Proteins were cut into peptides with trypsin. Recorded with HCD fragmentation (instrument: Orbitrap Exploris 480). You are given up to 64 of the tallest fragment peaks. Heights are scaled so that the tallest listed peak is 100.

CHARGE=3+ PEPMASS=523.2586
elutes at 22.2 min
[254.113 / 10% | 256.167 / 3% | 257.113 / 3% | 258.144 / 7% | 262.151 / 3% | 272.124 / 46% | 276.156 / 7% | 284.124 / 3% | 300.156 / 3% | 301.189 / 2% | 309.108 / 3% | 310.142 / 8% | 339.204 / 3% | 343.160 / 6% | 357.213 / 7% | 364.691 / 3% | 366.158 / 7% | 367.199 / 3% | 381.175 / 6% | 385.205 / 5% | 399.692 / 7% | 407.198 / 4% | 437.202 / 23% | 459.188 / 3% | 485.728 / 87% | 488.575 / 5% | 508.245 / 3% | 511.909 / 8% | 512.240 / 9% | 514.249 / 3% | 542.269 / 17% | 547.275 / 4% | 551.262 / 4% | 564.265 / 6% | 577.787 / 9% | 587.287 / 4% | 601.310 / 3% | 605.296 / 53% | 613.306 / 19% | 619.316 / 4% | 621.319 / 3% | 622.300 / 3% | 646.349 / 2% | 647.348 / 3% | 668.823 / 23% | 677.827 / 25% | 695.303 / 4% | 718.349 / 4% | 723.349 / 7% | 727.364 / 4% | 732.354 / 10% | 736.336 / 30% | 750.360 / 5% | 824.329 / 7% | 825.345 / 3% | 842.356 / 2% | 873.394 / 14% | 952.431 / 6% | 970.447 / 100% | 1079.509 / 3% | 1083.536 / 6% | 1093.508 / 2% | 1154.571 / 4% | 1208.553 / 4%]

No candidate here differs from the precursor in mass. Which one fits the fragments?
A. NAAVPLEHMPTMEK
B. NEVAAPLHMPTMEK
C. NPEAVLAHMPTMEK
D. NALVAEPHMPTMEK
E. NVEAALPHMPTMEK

NVEAALPHMPTMEK, labeled E. The b and y ions that match come to 8 for A, 14 for B, 8 for C, 10 for D and 17 for E.

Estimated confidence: 0.99
Peaks accounted for: y8 at 970.447; y8++ at 485.728; y5 at 605.296; internal EAA at 272.124; y6 at 736.336; y12++ at 677.827; y7++ at 437.202; y12-H2O++ at 668.823; y11++ at 613.306; y9++ at 542.269; y7 at 873.394; internal EAA-H2O at 254.113; y10++ at 577.787; internal PHM at 366.158; y2-H2O at 258.144; y2 at 276.156; b3 at 343.160; y9 at 1083.536; y8-H2O at 952.431; internal EAAL at 385.205; internal PHMPTM at 695.303; y3 at 407.198; y10 at 1154.571; y13++ at 727.364; y5-H2O at 587.287; internal PTME at 459.188; internal AAL at 256.167; y4 at 508.245; internal VEA at 300.156